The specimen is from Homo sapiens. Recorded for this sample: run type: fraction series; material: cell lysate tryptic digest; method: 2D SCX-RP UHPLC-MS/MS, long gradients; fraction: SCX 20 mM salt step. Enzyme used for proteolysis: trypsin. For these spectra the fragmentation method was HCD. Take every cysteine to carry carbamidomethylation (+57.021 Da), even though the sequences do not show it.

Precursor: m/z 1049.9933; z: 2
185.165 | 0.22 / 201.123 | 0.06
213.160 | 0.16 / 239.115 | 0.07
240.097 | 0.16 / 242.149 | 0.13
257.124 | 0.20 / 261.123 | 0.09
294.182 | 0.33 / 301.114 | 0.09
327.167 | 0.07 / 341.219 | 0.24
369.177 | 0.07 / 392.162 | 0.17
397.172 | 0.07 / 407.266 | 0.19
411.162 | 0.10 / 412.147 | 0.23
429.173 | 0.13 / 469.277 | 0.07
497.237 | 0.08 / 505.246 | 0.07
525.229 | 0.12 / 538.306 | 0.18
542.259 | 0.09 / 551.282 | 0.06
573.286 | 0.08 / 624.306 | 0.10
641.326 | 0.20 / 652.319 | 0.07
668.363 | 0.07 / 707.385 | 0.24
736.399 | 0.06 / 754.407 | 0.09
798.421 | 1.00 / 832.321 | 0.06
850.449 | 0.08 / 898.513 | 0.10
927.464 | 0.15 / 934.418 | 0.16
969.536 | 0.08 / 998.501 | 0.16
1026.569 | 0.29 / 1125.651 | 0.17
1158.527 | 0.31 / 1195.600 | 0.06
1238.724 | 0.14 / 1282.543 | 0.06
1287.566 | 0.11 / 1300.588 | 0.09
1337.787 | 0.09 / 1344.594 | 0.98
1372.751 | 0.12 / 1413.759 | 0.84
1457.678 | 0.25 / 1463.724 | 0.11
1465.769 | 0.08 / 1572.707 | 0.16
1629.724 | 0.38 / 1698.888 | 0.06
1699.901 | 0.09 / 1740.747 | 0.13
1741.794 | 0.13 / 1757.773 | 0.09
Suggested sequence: VLQQGDIGECAEPYMIFK picked at isotope +1 - strong, 90%
Modifications: only the fixed ones; Molecular formula: C93H144N22O29S2; Protein match: Dedicator of cytokinesis protein 7 (DOCK7, Q96N67); Taxon: Homo sapiens
Fragment annotation: y6 = 798.42 | y11 = 1344.59 | y14 = 1629.72 | y2 = 294.18 | y9 = 1158.53 | y12 = 1457.68 | b3 = 341.22 | a2 = 185.17 | b6 = 641.33 | internal QQ = 257.12 | y3 = 407.27 | y4 = 538.31 | internal PYM = 392.16 | y8 = 998.50 | y13 = 1572.71 | b2 = 213.16 | y16-H2O^2 = 934.42 | y7 = 927.46 | y15-NH3 = 1740.75 | internal QQGD = 429.17 | internal LQ = 242.15 | y10 = 1287.57 | internal QGD = 301.11 | b7 = 754.41 | internal PY = 261.12 | b12 = 1300.59 | y15 = 1757.77 | internal PYMIF = 652.32 | b4 = 469.28 | internal PYMI = 505.25 | b7-H2O = 736.40